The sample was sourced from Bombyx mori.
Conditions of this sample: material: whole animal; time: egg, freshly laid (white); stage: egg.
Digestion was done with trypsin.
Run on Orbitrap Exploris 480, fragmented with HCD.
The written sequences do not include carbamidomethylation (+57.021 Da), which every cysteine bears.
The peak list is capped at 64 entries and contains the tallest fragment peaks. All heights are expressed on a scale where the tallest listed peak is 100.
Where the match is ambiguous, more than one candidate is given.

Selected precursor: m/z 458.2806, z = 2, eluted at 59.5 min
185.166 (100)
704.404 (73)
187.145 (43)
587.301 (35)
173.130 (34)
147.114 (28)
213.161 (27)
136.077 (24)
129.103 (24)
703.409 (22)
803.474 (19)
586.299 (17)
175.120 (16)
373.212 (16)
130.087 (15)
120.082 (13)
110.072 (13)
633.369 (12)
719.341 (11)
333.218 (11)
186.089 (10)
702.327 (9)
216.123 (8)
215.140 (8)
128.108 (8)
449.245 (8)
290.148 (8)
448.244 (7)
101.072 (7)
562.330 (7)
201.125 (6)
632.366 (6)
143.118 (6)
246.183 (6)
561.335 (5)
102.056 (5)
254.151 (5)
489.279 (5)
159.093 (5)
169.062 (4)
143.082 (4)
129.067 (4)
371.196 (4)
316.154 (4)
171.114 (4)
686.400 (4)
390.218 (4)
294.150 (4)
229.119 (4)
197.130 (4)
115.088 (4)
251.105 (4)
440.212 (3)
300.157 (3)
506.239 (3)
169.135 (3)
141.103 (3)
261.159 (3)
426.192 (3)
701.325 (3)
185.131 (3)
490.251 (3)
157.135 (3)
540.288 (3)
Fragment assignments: y1+ 147.114, y2+ 246.183, y3+ 333.218, y4+ 448.244, y5+ 561.335, y6+ 632.366, y7+ 703.409, b2+ 213.161, y1-H2O+ 129.103, y1-NH3+ 130.087, a2+ 185.166, ALD internal 300.157, LDS internal 316.154, AALD internal 371.196
Peptide call: IVAALDSVK
Conf.: 99%
Mods: none; Monoisotopic mass: 914.5437 Da; Mass error: +3.2 ppm; Matched intensity: 34%; Precursor neutral mass: 914.547 Da